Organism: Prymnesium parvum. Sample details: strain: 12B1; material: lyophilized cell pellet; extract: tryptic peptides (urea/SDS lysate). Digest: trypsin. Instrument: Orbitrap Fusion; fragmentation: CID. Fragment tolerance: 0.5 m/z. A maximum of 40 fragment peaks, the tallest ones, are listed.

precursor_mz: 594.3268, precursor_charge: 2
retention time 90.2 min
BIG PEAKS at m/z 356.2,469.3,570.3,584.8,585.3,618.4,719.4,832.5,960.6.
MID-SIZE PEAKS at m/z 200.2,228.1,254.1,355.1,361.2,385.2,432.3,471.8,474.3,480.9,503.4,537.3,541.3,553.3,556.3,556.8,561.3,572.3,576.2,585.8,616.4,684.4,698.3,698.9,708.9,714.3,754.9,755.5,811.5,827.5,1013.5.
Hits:
#1 NLQLTGSLWR: 0.99
Chemical formula: C53H86N16O15
Calculated mass: 1186.6459 Da
Error: -5.7 ppm
Intensity explained: 68%
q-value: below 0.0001
From protein: ENTH domain-containing protein (AB1Y20_016550, A0AB34ID40)
Protein positions: 74-83
Order taken from the database: none
Explained peaks:
ion	m/z
y2	361.2
y3	474.3
y4	561.3
y5	618.4
y6	719.4
y7	832.5
y8	960.6
y8²⁺	480.9
y9²⁺	537.3
b2	228.1
b3	356.2
b4	469.3
b5	570.3
b7	714.3
b8	827.5
b9	1013.5
y8-H2O²⁺	471.8
b5-NH3	553.3
a2	200.2
p-H2O²⁺	585.3